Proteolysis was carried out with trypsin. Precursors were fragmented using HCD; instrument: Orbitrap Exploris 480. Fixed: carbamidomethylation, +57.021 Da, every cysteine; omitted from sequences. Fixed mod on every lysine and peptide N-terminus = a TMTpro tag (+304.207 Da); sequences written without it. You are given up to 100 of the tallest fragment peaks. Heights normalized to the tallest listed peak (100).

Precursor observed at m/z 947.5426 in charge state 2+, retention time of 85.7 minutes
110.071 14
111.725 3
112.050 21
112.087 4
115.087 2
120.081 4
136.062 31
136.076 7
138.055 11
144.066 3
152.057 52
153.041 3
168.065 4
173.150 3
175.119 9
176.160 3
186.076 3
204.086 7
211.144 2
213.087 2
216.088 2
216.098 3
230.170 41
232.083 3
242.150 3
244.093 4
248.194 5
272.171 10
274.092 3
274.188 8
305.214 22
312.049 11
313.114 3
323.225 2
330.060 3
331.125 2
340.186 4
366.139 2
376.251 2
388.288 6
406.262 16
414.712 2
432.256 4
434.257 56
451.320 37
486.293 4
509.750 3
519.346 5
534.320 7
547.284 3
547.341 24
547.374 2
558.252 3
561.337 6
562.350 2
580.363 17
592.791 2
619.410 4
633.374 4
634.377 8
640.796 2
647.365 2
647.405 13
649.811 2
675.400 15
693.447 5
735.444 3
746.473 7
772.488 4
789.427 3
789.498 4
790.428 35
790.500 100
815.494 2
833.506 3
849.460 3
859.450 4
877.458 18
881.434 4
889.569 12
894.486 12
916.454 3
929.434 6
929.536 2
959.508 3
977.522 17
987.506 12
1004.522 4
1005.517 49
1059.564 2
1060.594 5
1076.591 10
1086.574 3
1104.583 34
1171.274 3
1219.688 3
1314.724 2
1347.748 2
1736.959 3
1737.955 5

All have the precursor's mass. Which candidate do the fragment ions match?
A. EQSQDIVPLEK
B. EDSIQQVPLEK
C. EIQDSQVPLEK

Answer: C
A count of matched b and y ions gives 9 for A, 10 for B and 15 for C.

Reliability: 99%
Peak annotations: 211.144 -> internal-PL | 216.098 -> internal-SQ | 242.150 -> internal-IQ | 244.093 -> internal-QD | 305.214 -> whole tag | 313.114 -> internal-QDS-H2O | 331.125 -> internal-QDS | 340.186 -> internal-PLE | 406.262 -> a1 | 434.257 -> b1 | 451.320 -> y1 | 519.346 -> a2 | 547.341 -> b2 | 562.350 -> y2-H2O | 580.363 -> y2 | 647.405 -> a3 | 675.400 -> b3 | 693.447 -> y3 | 772.488 -> y4-H2O | 790.428 -> b4 | 790.500 -> y4 | 849.460 -> a5 | 859.450 -> b5-H2O | 877.458 -> b5 | 889.569 -> y5 | 977.522 -> a6 | 987.506 -> b6-H2O | 1005.517 -> b6 | 1076.591 -> a7 | 1086.574 -> b7-H2O | 1104.583 -> b7 | 1219.688 -> y8 | 1314.724 -> b9 | 1347.748 -> y9